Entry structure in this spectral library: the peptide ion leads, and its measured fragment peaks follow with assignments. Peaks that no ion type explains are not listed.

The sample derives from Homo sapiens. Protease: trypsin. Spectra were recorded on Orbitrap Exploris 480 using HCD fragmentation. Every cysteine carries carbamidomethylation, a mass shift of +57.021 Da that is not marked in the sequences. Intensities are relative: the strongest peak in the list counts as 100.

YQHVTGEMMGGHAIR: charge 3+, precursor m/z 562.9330
110.071(36) H immonium
136.075(85) Y immonium
175.119(17) y1
187.071(7) internal-GE
209.139(23) internal-HV-CO
237.134(26) internal-HV
248.653(13) y4++
275.101(8) b2-NH3
277.164(8) y5++
288.119(9) internal-TGE
292.128(12) b2
305.674(14) y6++
359.239(18) y3
371.193(13) y7++
429.187(29) b3
436.713(8) y8++
465.890(45) y13+++
496.301(12) y4
528.255(10) b4
529.748(11) y10++
553.321(17) y5
580.269(31) y11++
610.341(100) y6
629.803(15) y12++
698.333(37) y13++
741.381(47) y7
815.367(29) b7
872.422(17) y8
946.404(20) b8
1058.487(14) y10
1159.534(34) y11
P(correct): 0.99